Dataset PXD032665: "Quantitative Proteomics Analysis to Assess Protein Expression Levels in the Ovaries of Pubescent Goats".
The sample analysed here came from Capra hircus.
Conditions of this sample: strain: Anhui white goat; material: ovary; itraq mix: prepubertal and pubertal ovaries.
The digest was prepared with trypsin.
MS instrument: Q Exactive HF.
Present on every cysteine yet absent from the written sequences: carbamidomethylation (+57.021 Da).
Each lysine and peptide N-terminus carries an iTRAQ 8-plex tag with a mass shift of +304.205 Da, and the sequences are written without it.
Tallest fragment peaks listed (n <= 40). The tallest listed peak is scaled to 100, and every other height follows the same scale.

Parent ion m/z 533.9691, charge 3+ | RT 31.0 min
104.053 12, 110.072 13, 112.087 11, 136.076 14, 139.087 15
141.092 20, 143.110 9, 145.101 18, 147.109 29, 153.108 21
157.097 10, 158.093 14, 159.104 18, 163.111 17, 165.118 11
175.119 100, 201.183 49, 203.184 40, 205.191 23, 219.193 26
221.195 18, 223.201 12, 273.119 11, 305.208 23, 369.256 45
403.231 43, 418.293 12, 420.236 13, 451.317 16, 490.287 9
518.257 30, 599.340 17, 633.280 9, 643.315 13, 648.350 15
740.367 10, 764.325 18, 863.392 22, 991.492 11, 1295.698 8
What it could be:
1) KVMDDLDR (confidence 99%)
Molecular formula: C54[13C]14H118N18[15N]2O21S | Calculated monoisotopic mass: 1598.8912 Da | Precursor mass error: -3.5 ppm | Share of listed intensity explained: 40% | Cleavages seen: 6 of 7 | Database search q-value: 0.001 | Order not fixed by the main ion series: L6-D7
Peak identities: 104.053 = M immonium, 112.087 = R-NH3 immonium, 158.093 = y(1)-NH3, 175.119 = y(1), 273.119 = y(2)-NH3, 369.256 = b(1)++, 403.231 = y(3), 518.257 = y(4), 599.340 = b(5)++, 633.280 = y(5), 764.325 = y(6), 863.392 = y(7)